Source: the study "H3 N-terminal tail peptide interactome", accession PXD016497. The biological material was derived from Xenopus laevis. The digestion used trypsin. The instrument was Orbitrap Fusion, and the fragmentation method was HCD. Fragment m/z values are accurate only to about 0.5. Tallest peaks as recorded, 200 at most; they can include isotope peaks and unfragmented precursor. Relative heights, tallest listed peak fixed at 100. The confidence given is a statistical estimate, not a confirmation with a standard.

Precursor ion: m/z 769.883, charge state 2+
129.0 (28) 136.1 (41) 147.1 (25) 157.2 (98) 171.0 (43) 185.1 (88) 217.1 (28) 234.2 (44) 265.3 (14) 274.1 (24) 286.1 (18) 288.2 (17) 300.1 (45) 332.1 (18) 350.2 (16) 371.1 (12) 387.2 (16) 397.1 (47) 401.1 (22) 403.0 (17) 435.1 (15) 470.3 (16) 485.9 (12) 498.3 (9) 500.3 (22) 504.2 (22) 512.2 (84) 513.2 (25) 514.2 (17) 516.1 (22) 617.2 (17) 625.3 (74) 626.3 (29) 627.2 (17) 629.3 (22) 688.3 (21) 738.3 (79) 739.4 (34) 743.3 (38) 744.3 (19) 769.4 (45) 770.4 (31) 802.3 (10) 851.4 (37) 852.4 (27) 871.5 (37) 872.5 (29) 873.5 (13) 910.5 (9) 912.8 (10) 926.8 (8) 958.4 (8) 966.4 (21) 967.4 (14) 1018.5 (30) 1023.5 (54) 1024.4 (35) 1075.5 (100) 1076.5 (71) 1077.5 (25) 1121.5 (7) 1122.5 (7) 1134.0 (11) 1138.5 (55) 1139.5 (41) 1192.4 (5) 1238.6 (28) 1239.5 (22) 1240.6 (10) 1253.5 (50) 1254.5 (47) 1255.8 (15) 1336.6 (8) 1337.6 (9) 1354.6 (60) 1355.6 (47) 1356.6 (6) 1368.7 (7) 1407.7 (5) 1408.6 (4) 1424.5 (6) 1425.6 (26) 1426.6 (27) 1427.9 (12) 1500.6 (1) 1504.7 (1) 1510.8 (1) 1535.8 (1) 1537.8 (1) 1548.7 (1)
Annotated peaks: {"147.1": "y1", "234.2": "y2", "397.1": "y3", "512.2": "y4", "625.3": "y5", "738.3": "y6", "851.4": "y7", "966.4": "y8", "1023.5": "y9", "1138.5": "y10", "1253.5": "y11", "1354.6": "y12", "1425.6": "y13", "185.1": "b2", "286.1": "b3", "401.1": "b4", "516.1": "b5", "688.3": "b7", "129.0": "y1-H2O", "217.1": "y2-NH3", "1121.5": "y10-NH3", "1336.6": "y12-H2O", "1337.6": "y12-NH3", "1407.7": "y13-H2O", "498.3": "b5-H2O", "157.2": "a2", "136.1": "imm(Y)", "513.2": "y4 M+1", "626.3": "y5 M+1", "739.4": "y6 M+1", "967.4": "y8 M+1", "1024.4": "y9 M+1", "1139.5": "y10 M+1", "1254.5": "y11 M+1", "1355.6": "y12 M+1", "1426.6": "y13 M+1"}
Shortlist:
1. LATDDGDILLDYSK | confident
PTMs: none; Elemental formula: C67H107N15O26; Calculated monoisotopic mass: 1537.7512 Da; Intensity explained: 57%; Protein: Glucose-6-phosphate isomerase (gpi.L, A0A1L8GL32); Residues: 43-56; Measured neutral mass: 1537.751 Da; Residues whose order the peaks leave open: none